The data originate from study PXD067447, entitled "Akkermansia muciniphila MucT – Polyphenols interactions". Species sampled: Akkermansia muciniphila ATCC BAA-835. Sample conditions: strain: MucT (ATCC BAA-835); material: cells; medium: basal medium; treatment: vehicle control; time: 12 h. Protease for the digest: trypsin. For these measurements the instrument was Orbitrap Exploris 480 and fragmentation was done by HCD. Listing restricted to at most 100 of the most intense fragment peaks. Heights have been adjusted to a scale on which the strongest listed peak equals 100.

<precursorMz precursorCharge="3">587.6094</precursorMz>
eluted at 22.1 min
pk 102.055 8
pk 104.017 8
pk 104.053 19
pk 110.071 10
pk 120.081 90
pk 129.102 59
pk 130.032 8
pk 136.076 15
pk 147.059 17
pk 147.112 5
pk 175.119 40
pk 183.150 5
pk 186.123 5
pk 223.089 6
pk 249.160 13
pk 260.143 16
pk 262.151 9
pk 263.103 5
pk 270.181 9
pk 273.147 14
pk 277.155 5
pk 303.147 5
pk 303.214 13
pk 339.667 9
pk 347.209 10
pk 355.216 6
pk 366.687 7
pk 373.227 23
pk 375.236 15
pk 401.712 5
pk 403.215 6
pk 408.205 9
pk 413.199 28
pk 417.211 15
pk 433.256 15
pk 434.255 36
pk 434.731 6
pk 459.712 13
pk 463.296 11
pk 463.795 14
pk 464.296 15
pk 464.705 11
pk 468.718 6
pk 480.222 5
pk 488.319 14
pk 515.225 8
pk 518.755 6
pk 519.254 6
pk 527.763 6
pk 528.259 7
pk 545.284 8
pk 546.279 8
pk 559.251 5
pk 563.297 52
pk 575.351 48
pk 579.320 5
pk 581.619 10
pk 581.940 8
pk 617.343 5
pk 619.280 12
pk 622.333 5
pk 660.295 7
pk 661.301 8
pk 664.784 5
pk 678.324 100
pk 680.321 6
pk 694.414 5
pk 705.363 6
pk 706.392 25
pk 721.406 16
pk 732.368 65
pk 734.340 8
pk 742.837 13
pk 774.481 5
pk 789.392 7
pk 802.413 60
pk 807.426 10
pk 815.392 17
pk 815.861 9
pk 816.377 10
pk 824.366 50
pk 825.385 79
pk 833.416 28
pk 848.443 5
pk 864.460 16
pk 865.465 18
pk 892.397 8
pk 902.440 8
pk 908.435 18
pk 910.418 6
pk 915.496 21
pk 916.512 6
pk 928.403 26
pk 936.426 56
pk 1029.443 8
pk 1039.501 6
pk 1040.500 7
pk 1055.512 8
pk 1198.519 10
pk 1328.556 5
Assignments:
175.12 → y1 +R
303.21 → y2 +K
434.26 → y3 +M
563.30 → y4 +E
678.32 → y5 +D
339.67 → y5^2
825.39 → y6 +F
413.20 → y6^2
928.40 → y7 +C
464.71 → y7^2
1029.44 → y8 +T
515.23 → y8^2
1328.56 → y11 +PSD
664.78 → y11^2
742.84 → y12^2 +R
824.37 → y13^2 +Y
277.16 → b2 +IY
433.26 → b3 +R
617.34 → b5 +PS
732.37 → b6 +D
366.69 → b6^2
833.42 → b7 +T
417.21 → b7^2
936.43 → b8 +C
468.72 → b8^2
1198.52 → b10 +FD
545.28 → y4-H2O
273.15 → y4-H2O^2
661.30 → y5-NH3
815.86 → y13-NH3^2
408.21 → b7-H2O^2
459.71 → b8-H2O^2
249.16 → a2
908.44 → a8
260.14 → int(MK)
263.10 → int(FD)
102.06 → immonium E
104.05 → immonium M
120.08 → immonium F
136.08 → immonium Y
Proposed peptide: IYRPSDTCFDEMKR, confident, 99%
Mods: none
Mass error: +2.4 ppm
Backbone bonds with an ion: 12 of 13
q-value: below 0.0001
Observed mass: 1759.806 Da